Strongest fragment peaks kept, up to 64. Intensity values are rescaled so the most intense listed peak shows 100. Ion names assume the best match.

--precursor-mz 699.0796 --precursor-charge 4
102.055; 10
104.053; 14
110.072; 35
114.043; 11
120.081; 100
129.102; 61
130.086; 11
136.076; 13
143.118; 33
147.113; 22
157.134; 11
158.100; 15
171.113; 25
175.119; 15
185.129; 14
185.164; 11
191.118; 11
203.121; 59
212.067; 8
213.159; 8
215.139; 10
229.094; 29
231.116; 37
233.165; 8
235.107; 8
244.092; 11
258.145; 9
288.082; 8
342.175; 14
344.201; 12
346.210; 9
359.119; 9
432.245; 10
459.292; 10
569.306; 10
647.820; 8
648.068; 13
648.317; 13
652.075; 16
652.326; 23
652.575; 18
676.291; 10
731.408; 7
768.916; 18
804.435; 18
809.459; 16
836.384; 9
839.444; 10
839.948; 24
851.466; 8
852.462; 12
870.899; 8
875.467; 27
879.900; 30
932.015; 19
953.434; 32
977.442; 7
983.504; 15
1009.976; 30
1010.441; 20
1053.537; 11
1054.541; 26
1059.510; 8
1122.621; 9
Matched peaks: 102.055 [imm(E)], 110.072 [imm(H)], 120.081 [imm(F)], 129.102 [y1-H2O], 130.086 [y1-NH3], 143.118 [a2], 147.113 [y1], 171.113 [b2], 244.092 [internal-GDA], 288.082 [internal-DGD], 359.119 [internal-DGDA], 432.245 [y4], 569.306 [y5], 676.291 [b7], 836.384 [y14++], 870.899 [y15-H2O++], 879.900 [y15++], 953.434 [y16++], 1009.976 [y17++], 1059.510 [y18++]
What it could be: {"VAFDGDAVLFSDESEHFTKEHGLDK": "90%"}
Mods: none
Precursor error: -1.3 ppm
Protein: Cytosolic 5'-nucleotidase 1B (NT5C1B, Q96P26)
Protein positions: 464-488
Protein's organism: Homo sapiens

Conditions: The analysed material came from Homo sapiens. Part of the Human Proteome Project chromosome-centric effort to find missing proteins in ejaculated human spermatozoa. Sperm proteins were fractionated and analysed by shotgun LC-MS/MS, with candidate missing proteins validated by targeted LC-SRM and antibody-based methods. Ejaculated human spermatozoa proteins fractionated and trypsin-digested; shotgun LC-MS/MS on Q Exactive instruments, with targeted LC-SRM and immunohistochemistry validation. Sample details: material: ejaculated spermatozoa. Digested with trypsin. Frag. method: HCD.